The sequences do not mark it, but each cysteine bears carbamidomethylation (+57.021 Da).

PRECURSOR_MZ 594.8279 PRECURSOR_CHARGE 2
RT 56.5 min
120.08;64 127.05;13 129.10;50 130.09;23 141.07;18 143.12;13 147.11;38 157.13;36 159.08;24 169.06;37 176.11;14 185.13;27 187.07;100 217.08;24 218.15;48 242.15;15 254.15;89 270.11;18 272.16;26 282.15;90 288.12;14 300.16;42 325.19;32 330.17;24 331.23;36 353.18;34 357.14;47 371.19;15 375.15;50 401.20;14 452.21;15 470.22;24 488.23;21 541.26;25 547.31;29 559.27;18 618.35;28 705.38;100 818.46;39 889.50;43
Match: EGIALSASEIAK (prob. 0.99)
Modified residues: none | Theoretical neutral mass: 1187.6398 Da | Mass error: +1.2 ppm | Matched intensity: 72% | Bond coverage: 9 of 11 | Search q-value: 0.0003 | Organism: Treponema denticola | Measured neutral mass: 1187.641 Da | Order not shown by the fragments: E1-G2, S8-E9
Matched peaks: 147.11 -> y1 +K; 218.15 -> y2 +A; 331.23 -> y3 +I; 547.31 -> y5 +SE; 618.35 -> y6 +A; 705.38 -> y7 +S; 818.46 -> y8 +L; 889.50 -> y9 +A; 187.07 -> b2 +EG; 300.16 -> b3 +I; 371.19 -> b4 +A; 129.10 -> y1-H2O; 130.09 -> y1-NH3; 169.06 -> b2-H2O; 282.15 -> b3-H2O; 353.18 -> b4-H2O; 159.08 -> a2; 272.16 -> a3; 157.13 -> int. IA-CO; 185.13 -> int. IA; 217.08 -> int. SE; 242.15 -> int. GIA; 270.11 -> int. ASE-H2O; 288.12 -> int. ASE; 330.17 -> int. SEI; 375.15 -> int. SASE; 401.20 -> int. ASEI

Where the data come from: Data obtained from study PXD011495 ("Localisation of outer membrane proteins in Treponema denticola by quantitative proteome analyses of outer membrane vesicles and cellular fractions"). Species: Treponema denticola ATCC 35405. Recorded for this sample: strain: ATCC 35405. The enzyme used for digestion was trypsin. Run on Q Exactive, fragmented with HCD.